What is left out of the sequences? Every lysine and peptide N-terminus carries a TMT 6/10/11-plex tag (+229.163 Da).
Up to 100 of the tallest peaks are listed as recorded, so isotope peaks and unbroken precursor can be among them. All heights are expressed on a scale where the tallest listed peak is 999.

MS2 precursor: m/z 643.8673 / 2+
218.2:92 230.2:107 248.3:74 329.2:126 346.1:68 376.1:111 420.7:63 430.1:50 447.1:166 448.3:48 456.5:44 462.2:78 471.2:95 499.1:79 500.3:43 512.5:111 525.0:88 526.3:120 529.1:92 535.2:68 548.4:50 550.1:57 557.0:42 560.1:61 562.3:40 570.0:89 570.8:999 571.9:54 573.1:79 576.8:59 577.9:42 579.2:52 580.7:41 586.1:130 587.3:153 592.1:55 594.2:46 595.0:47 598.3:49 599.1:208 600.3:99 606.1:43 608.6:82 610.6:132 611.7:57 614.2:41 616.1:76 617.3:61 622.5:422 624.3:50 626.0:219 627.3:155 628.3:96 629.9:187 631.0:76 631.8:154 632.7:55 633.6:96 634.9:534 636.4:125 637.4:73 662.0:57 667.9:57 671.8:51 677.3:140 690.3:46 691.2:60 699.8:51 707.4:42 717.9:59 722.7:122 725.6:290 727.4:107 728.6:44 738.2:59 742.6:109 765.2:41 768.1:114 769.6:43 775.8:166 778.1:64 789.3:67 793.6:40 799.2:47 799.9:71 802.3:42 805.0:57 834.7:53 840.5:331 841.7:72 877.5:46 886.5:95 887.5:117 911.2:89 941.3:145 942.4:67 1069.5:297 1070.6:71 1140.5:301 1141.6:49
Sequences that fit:
  LQQQLTQAQ: high, 99%
Molecular formula: C52[13C]4H96N15[15N]O18 | Calculated monoisotopic mass: 1285.7193 Da | Precursor error: +0.6 ppm | Intensity explained: 26% | Backbone bonds with an ion: 7 of 8 | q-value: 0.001 | Precursor neutral mass: 1285.720 Da | Peptide ends: one end was not made by the enzyme
Matched peaks:
  346.1 y3
  430.1 y4-NH3
  447.1 y4
  448.3 y4 M+1
  471.2 b2
  560.1 y5
  599.1 b3
  600.3 b3 M+1
  634.9 p-H2O^2+
  727.4 b4
  728.6 b4 M+1
  799.2 y7-NH3
  840.5 b5
  941.3 b6
  942.4 b6 M+1
  1069.5 b7
  1070.6 b7 M+1
  1140.5 b8
  1141.6 b8 M+1

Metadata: Species sampled: Homo sapiens. The sample: strain: WM3918; material: melanoma cells; genotype: CRKL overexpression; extract: anti-V5 immunoprecipitation; multiplexed groups: V5-tagged CRKL bait (6 replicates) and untagged CRKL control (5 replicates). Digestion of the proteins employed trypsin. Data were collected with CID fragmentation on Orbitrap Fusion Lumos. Fragment masses are of low resolution, good to about 0.5 m/z.